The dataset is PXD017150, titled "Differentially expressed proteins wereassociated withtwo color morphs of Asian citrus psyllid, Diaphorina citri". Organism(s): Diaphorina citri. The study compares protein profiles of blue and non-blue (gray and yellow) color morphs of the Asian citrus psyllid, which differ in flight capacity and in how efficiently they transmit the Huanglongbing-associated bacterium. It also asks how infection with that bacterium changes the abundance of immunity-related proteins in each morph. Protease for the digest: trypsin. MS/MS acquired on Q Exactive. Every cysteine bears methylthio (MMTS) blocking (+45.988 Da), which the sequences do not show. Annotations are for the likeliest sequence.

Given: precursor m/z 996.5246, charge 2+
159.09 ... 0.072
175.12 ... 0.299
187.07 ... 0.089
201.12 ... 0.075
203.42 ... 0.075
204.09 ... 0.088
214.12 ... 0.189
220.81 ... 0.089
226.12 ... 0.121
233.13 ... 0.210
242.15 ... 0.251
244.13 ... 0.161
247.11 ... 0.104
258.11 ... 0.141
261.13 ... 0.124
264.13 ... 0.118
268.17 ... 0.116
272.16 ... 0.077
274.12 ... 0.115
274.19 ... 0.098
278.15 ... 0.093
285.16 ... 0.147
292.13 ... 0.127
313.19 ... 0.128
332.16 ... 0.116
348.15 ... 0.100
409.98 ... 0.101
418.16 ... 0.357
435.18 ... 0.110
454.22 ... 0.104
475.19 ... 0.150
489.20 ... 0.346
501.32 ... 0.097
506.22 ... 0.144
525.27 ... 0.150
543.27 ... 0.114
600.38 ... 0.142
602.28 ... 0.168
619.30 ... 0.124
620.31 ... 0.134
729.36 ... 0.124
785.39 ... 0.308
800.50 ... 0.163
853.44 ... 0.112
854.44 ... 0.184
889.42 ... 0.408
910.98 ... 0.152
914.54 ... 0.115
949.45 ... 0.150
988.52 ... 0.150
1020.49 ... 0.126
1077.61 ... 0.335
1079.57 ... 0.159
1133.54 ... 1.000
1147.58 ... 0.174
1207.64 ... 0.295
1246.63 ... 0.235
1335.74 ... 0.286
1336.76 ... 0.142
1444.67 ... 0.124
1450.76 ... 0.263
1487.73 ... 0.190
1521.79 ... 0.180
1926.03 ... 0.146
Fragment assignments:
175.12,y1
268.17,b3-H2O
274.19,y2
501.32,y4
525.27,b6-H2O
600.38,y5
800.50,y7
914.54,y8
1077.61,y9
Proposed peptide: ATLGEADKEYNSIVNLVR, high
Modifications: none
Elemental formula: C86H142N24O30
Theoretical neutral mass: 1991.0324 Da
Protein match: Alpha-actinin, sarcomeric (LOC103514051, A0A3Q0J343)
Location: 263-280
Measured neutral mass: 1991.035 Da